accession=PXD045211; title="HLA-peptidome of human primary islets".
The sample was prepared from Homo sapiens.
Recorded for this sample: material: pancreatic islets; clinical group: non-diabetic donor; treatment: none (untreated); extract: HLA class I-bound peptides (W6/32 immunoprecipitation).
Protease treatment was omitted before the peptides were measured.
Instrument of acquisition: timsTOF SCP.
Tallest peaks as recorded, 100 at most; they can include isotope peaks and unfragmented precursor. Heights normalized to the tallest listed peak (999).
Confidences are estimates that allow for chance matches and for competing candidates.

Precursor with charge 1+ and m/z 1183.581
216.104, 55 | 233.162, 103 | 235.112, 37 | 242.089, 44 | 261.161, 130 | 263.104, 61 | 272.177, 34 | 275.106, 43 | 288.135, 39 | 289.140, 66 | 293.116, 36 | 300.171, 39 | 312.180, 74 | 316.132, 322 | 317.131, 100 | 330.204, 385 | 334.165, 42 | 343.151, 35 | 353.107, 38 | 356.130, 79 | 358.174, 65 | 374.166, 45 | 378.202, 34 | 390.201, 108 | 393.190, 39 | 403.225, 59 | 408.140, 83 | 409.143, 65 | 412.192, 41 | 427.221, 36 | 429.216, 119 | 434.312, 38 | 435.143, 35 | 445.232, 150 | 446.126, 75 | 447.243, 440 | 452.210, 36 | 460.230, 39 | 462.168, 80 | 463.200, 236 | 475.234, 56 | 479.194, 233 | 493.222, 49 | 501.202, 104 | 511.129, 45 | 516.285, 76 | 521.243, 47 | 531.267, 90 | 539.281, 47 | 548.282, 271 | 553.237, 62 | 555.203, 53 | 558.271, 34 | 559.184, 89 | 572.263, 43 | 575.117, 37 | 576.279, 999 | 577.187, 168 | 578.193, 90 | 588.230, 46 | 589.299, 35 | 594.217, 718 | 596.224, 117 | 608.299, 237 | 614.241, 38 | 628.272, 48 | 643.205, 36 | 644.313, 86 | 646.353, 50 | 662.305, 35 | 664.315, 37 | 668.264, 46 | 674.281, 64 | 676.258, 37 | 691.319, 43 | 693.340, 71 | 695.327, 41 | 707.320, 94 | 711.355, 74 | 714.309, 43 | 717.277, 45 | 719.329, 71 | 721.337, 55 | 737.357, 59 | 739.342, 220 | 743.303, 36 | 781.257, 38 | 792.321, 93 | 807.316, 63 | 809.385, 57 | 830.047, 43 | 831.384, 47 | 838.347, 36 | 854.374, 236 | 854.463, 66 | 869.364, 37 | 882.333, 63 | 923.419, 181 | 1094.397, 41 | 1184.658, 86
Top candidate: FIWEYDPTL
Confidence in the match: very high, 99%
PTMs: none; Elemental formula: C59H78N10O16; Monoisotopic mass: 1182.5597 Da; Share of listed intensity explained: 49%; Cleavages seen: 5 of 8; From protein: Ras-related and estrogen-regulated growth inhibitor (RERG, Q96A58); Taxon: Homo sapiens
Matched peaks:
| m/z | ion |
|---|---|
| 330.20 | y3 |
| 445.23 | y4 |
| 608.30 | y5 |
| 923.42 | y7 |
| 261.16 | b2 |
| 447.24 | b3 |
| 576.28 | b4 |
| 739.34 | b5 |
| 854.37 | b6 |
| 427.22 | y4-H2O |
| 719.33 | y6-H2O |
| 558.27 | b4-H2O |
| 721.34 | b5-H2O |
| 233.16 | a2 |
| 548.28 | a4 |
| 711.36 | a5 |
| 408.14 | internal-EYD |
| 429.22 | internal-IWE |
| 479.19 | internal-WEY |
| 594.22 | internal-WEYD |